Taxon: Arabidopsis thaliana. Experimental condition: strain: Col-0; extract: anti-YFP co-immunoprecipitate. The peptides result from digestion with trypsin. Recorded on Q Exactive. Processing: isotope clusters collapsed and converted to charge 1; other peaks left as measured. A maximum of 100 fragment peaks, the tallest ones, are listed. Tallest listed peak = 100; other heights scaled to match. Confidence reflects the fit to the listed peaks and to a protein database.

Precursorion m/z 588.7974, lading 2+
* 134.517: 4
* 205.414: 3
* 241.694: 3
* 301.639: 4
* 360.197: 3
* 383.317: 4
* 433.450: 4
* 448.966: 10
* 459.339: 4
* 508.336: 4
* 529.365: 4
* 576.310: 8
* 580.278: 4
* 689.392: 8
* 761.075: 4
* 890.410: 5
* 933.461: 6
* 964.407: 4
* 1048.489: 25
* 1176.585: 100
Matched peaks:
y5	576.310
y6 +I	689.392
y8 +DE	933.461
y9 +D	1048.489
p-NH3++	580.278
p	1176.585
Top candidate: KDDEISQVSR (confidence 0.90)
Modifications: none; Monoisotopic mass: 1175.5782 Da; Mass error: +1.7 ppm; Intensity explained: 72%; Bond coverage: 4 of 9; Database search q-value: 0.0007; Neutral mass: 1175.580 Da; Order not fixed by the main ion series: D3-E4, S6-R10